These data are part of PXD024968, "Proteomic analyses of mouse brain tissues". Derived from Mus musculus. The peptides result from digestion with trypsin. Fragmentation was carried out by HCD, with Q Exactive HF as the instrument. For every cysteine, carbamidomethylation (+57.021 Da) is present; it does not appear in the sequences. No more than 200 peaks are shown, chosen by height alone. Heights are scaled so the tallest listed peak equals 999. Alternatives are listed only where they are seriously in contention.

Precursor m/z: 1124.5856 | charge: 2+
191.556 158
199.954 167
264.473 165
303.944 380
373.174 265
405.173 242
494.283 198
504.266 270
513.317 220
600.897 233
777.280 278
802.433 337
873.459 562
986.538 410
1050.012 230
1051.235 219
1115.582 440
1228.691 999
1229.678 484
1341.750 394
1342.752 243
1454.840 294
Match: QFEMEELILELAAQVLEDK
Est. probability: 0.90
Alternative assignments: none close
Mods: none | Molecular formula: C100H162N22O34S | Precursor error: +9.9 ppm | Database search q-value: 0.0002 | Protein match: Calsequestrin-1 (Casq1, O09165) | Position in protein: 84-102 | Protein's organism: Mus musculus | Order taken from the database: Q1-E3, M4-E6, A13-V15, L16-K19
Identified fragments:
| m/z | ion |
|---|---|
| 373.17 | y3-18 |
| 405.17 | b3 |
| 504.27 | y4 |
| 777.28 | b6-17 |
| 802.43 | y7 |
| 873.46 | y8 |
| 986.54 | y9 |
| 1115.58 | y10 |
| 1228.69 | y11 |
| 1341.75 | y12 |
| 1342.75 | y12+i |
| 1454.84 | y13 |